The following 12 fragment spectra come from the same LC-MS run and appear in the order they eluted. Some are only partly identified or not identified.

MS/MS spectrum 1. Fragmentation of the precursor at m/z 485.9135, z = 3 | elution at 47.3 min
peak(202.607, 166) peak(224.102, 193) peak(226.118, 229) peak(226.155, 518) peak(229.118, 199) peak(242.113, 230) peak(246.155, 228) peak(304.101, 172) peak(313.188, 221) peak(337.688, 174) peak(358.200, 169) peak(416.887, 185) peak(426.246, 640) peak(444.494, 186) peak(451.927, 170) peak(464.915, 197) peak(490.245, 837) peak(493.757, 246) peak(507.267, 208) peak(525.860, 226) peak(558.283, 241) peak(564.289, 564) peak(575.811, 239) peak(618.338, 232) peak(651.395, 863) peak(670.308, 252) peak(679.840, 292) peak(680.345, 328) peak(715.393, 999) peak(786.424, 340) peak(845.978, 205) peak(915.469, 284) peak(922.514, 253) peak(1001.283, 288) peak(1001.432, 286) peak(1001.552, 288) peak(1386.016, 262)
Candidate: PGSVEAEAPKPM(ox)AR [confident, 98%]
Formula: C61H102N18O21S; Mass error: -0.1 ppm; Intensity explained: 57%; Bond coverage: 10 of 13; From protein: Probable phosphoketolase (CT1524, Q8KCA0)
Fragment matches: b3-H2O 224.10; b3 242.11; y2 246.16; y6++ 358.20; y4-CH4SO 426.25; y4 490.25; y9++ 493.76; y10++ 558.28; y5 618.34; y6-CH4SO 651.40; b7 670.31; y13++ 679.84; y13++ M+1 680.35; y6 715.39; y7 786.42; y8 915.47; y9-CH4SO 922.51

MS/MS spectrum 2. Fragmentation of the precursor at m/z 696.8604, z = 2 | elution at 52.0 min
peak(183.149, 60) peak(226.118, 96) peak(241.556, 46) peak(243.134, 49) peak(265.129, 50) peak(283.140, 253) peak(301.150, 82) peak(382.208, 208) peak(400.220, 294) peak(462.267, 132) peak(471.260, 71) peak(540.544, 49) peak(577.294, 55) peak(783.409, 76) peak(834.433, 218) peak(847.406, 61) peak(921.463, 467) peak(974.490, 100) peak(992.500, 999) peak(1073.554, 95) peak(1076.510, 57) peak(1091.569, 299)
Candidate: GDKVASGSIDSTVR as its M+1 isotope [probable, 90%]
Formula: C56H98N18O23; Intensity explained: 86%; Bond coverage: 6 of 13; From protein: WD-repeat family protein (CT1986, Q8KB12)
Fragment matches: b3-H2O 283.14; b3 301.15; b4-H2O 382.21; b4 400.22; y4 462.27; b5 471.26; y5 577.29; y8 834.43; y9 921.46; y10-H2O 974.49; y10 992.50; y11-H2O 1073.55; y11 1091.57

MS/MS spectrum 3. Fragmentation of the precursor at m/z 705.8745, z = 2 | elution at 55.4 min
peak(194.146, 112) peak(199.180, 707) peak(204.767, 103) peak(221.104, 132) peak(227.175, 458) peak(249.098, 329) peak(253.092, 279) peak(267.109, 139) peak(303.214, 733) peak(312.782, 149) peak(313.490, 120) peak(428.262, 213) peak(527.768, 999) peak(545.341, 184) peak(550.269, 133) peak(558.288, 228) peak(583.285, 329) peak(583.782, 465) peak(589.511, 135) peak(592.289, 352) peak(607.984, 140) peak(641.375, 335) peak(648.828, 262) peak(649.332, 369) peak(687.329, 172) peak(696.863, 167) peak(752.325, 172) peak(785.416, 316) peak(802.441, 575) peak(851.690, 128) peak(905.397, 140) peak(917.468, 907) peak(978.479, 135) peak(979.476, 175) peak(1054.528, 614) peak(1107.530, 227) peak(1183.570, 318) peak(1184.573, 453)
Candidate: LLEHDQELEKR as its M+1 isotope [confident, 99%]
Formula: C60H100N18O21; Intensity explained: 77%; Bond coverage: 7 of 10; From protein: Ferrous iron transport protein B (feoB-1, Q8KBP3)
Fragment matches: a2 199.18; b2 227.18; int(EH-H2O) 249.10; int(HD) 253.09; int(EH) 267.11; y2 303.21; y8++ 527.77; y4 545.34; y9-H2O++ 583.29; y9-H2O++ M+1 583.78; y9++ 592.29; y10++ 648.83; y10++ M+1 649.33; precursor-NH3++ 696.86; y6-NH3 785.42; y6 802.44; y7 917.47; y8 1054.53; b9 1107.53; y9 1183.57; y9 M+1 1184.57

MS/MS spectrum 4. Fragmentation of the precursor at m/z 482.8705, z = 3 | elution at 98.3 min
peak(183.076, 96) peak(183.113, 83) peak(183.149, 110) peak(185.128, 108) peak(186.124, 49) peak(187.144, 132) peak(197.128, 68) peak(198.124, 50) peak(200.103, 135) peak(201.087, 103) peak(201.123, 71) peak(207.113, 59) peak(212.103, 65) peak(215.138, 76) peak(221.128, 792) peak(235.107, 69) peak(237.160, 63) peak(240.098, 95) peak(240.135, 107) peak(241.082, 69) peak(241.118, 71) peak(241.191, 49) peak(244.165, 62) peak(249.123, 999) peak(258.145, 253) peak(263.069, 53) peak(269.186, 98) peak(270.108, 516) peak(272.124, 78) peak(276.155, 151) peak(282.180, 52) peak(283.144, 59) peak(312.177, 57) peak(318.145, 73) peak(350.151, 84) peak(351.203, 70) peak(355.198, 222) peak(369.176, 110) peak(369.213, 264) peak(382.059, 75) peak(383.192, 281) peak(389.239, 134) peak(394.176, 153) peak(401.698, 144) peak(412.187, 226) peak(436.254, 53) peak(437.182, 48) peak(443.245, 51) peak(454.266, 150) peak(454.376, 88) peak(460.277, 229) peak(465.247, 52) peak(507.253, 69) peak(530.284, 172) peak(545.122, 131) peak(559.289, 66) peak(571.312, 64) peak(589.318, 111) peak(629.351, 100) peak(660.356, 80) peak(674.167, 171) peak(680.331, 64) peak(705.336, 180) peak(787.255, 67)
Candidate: AQEYELAEAIEK and an iron(III) ion in place of three protons (+52.911 Da), position not fixed by the fragments [probable, 90%]
From protein: Large ribosomal subunit protein uL1 (rplA, Q8KG18)
Fragment matches: b2-NH3 183.08; b2 200.10; y2-H2O 258.15; int(AEA) 272.12; y2 276.16; b3 382.06; y3 389.24; y4-NH3 443.25; y4 460.28; b4 545.12; y5-H2O 571.31; y5 589.32; y6 660.36; b5 674.17; b6 787.26

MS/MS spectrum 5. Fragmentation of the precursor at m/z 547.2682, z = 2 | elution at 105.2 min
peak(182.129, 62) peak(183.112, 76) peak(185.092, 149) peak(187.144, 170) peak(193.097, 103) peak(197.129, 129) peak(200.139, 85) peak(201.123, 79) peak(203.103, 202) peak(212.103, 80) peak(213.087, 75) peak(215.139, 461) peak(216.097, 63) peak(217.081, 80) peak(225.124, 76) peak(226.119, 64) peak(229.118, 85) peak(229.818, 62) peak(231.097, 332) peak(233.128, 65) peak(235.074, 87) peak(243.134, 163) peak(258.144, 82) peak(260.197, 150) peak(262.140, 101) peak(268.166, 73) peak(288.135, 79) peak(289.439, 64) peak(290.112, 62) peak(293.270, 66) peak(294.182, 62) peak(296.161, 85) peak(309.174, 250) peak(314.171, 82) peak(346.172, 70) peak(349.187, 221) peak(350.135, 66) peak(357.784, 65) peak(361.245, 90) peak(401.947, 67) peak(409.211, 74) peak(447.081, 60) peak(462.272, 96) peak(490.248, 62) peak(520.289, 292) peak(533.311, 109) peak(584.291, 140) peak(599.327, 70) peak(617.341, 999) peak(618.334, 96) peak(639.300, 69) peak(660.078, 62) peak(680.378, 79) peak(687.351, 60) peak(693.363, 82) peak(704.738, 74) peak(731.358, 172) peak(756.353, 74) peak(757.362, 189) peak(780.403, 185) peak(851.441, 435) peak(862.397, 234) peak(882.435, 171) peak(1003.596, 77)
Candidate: NPSDFALW(ox)K [possible, 40%]
Fragment matches: b2 212.10; y2 349.19; y3 462.27; y8++ 490.25; y4 533.31; y5 680.38; y7 882.44

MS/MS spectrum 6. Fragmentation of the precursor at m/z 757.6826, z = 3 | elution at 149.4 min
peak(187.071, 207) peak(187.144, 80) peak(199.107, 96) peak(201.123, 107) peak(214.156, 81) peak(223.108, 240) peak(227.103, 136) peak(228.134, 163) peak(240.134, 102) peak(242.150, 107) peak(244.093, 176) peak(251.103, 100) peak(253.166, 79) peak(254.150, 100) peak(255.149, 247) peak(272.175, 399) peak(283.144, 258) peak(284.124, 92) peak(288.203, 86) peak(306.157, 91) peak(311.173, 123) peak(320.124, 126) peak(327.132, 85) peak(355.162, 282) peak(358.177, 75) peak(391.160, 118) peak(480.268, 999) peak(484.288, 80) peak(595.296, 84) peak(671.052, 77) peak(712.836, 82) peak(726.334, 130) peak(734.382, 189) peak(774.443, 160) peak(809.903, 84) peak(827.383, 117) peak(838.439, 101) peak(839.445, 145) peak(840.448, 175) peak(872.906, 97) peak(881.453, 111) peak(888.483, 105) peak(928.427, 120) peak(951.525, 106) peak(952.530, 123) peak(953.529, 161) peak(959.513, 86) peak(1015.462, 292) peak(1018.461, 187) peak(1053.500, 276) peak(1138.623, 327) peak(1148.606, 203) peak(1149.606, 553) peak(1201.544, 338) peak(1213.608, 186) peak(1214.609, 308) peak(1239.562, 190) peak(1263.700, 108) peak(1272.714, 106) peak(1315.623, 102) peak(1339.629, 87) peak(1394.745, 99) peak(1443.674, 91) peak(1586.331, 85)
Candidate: GLGEMNPEQLWSTTMDPAHR as its M+1 isotope [probable, 85%]
Formula: C96H148N28O32S2; Intensity explained: 26%; Bond coverage: 8 of 19; From protein: DNA gyrase subunit B (gyrB, Q8KAA3)
Fragment matches: b3 228.13; int(DPA) 284.12; int(PAH) 306.16; y6-NH3++ 355.16; y4 480.27; y5 595.30; y12-H2O++ 712.84; y6 726.33; y7 827.38; y8 928.43; y9 1015.46; y10 1201.54

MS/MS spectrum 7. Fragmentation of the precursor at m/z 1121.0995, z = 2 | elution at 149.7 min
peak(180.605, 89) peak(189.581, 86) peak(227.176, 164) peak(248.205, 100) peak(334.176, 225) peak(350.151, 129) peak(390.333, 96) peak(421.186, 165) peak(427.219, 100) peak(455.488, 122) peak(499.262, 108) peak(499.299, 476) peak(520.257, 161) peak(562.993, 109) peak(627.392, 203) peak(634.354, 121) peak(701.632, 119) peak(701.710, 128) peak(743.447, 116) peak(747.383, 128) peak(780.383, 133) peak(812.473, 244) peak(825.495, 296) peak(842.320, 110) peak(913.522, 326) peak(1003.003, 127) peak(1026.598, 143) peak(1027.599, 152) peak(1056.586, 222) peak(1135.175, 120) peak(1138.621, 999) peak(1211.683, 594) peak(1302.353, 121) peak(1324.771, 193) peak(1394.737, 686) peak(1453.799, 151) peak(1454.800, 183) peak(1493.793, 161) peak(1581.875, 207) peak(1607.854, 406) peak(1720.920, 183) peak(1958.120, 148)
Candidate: LLETAMQELGQITGQKPQVR as its M+1 isotope [possible, 60%] / LLETAMQ(deam)ELGQITGQKPQVR [unlikely, 30%]
A deamidated peptide is hard to tell from a heavier isotope of the unmodified one.
From protein: Large ribosomal subunit protein uL5 (rplE, Q8KAI4)
Fragment matches, taking the likeliest candidate: b2 227.18; y4 499.30; y5 627.39; y7 812.47; y8 913.52; y9 1026.60; y9 M+1 1027.60; y11 1211.68; y12 1324.77; y13 1453.80; y13 M+1 1454.80; y14 1581.88

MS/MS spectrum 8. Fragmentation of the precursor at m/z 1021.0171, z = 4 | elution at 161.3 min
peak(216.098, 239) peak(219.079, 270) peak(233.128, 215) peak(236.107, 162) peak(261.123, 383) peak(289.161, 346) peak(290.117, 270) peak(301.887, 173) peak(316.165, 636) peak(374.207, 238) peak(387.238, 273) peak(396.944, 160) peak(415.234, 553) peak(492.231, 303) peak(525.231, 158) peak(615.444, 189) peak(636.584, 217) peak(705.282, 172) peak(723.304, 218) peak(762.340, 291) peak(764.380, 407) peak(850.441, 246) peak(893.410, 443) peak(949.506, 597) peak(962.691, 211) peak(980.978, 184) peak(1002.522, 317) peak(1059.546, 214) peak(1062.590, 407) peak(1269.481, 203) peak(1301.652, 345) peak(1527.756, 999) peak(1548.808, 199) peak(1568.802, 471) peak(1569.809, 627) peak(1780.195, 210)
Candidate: EVIHGLGSGVIVSQDGYILTNNHVIDQAGSIAVMTSDNR as its M+1 isotope [possible, 55%]
Fragment matches: int(AGS) 216.10; y2 289.16; int(IAVM) 415.23; y6 723.30; b9 850.44; y8 893.41; b10 949.51; b11 1062.59; b16 1548.81

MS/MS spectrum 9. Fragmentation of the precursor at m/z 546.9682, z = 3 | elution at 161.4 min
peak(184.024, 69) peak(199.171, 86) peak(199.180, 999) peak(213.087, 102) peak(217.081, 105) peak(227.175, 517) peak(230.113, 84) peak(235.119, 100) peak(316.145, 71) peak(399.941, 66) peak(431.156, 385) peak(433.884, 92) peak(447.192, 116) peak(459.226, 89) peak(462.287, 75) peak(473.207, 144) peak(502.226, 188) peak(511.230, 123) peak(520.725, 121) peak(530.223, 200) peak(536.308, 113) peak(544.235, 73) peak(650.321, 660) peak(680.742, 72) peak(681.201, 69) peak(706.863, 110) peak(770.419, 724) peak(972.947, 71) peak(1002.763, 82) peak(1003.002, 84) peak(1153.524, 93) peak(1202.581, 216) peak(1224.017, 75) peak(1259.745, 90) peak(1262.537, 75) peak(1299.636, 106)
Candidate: IILPDW(diox)VPHEFLK [possible, 40%]
Fragment matches: a2 199.18; int(PD) 213.09; b2 227.18; int(PH) 235.12; int(PDW(diox)) 431.16; y10+++ 433.88; int(PHEF) 511.23; int(PDW(diox)V) 530.22; y4 536.31; y10++ 650.32; y11++ 706.86; y9 1202.58; y10 1299.64

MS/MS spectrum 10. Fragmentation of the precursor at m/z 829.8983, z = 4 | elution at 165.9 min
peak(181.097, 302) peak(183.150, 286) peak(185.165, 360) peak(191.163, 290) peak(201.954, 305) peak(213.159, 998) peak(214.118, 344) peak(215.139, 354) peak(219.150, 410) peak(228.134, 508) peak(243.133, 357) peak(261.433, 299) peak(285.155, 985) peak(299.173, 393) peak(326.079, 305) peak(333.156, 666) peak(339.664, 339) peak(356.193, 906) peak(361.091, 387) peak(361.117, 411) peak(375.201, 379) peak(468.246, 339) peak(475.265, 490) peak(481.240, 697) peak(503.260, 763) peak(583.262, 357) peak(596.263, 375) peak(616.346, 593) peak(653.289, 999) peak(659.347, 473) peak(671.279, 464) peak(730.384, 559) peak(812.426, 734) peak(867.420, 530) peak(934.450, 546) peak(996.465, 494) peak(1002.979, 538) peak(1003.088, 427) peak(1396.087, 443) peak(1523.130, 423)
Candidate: DKDVFTIDPVDAKDFDDALSIETLGN(deam)GGGYK [possible, 60%]
Fragment matches: y5 481.24; y6 596.26; y7 653.29; y9 867.42; b8 934.45; y10 996.47

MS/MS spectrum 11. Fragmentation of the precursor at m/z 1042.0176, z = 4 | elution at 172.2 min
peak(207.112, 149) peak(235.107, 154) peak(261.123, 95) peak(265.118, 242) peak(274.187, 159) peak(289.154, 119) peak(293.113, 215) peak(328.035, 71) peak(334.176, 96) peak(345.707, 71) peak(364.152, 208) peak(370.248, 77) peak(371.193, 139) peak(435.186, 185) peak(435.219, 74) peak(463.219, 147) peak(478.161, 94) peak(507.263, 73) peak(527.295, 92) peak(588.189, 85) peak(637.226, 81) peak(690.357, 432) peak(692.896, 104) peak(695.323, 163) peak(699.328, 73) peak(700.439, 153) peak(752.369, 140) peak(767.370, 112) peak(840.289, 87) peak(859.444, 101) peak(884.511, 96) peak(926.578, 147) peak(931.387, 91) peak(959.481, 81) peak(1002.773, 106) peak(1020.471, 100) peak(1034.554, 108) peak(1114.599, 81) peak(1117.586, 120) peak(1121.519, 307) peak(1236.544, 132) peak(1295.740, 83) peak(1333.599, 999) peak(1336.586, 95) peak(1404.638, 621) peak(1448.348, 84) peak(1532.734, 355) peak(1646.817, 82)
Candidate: VAYEAAGGTEDPNRTLYNIIIEAGIKAPDTGSADWTEVR as its M+1 isotope [likely, 70%] / VAYEAAGGTEDPNRTLYN(deam)IIIEAGIKAPDTGSADWTEVR [unlikely, 10%] / VAYEAAGGTEDPN(deam)RTLYNIIIEAGIKAPDTGSADWTEVR [unlikely, 10%]
A deamidated peptide is hard to tell from a heavier isotope of the unmodified one.
From protein: Glycine--tRNA ligase (glyQS, Q8KAB1)
Fragment matches, taking the likeliest candidate: int(AY-CO) 207.11; int(AY) 235.11; int(YE-CO) 265.12; y2 274.19; int(YE) 293.11; b3 334.18; int(AYE) 364.15; int(IEAG) 371.19; int(AYEA) 435.19; b4 463.22; y5 690.36; y9 1020.47; y10 1121.52; y11 1236.54; y12 1333.60; y13 1404.64; y14 1532.73

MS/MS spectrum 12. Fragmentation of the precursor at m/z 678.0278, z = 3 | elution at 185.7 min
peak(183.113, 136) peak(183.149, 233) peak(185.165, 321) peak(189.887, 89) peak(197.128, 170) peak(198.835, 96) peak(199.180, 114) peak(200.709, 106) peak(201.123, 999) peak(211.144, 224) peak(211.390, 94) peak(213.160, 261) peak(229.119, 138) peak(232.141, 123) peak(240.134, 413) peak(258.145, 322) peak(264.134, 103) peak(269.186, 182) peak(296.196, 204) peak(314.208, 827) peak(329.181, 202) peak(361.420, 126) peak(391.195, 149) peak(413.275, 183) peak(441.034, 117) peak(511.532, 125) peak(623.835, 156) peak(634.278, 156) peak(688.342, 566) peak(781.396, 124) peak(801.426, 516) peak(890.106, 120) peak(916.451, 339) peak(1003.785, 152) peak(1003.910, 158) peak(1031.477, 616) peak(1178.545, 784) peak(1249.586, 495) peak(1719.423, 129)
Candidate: SLLVIGSLAFDDIET(-h2o)PFGR [possible, 60%] / SLLVIGSLAFDDIE(-h2o)TPFGR [unlikely, 30%]
The doubt is over which residue is modified.
From protein: Carbohydrate kinase, PfkB family (CT0976, Q8KDR9)
Fragment matches, taking the likeliest candidate: b2-H2O 183.11; int(LV-CO) 185.17; b2 201.12; int(LV) 213.16; int(DI) 229.12; y2 232.14; int(IGS-H2O) 240.13; int(IGS) 258.15; b3-H2O 296.20; b3 314.21; int(GSLA) 329.18; b4 413.28; y6 688.34; y7 801.43; y8 916.45; y9 1031.48; y10 1178.55; y11 1249.59

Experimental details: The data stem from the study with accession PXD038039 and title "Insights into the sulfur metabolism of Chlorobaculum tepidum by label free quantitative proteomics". The specimen is from Chlorobaculum tepidum TLS. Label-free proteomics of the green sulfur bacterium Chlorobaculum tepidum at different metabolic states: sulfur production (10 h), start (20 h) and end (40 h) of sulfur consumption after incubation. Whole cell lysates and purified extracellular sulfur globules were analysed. Digestion protease: trypsin. Fragmented by HCD.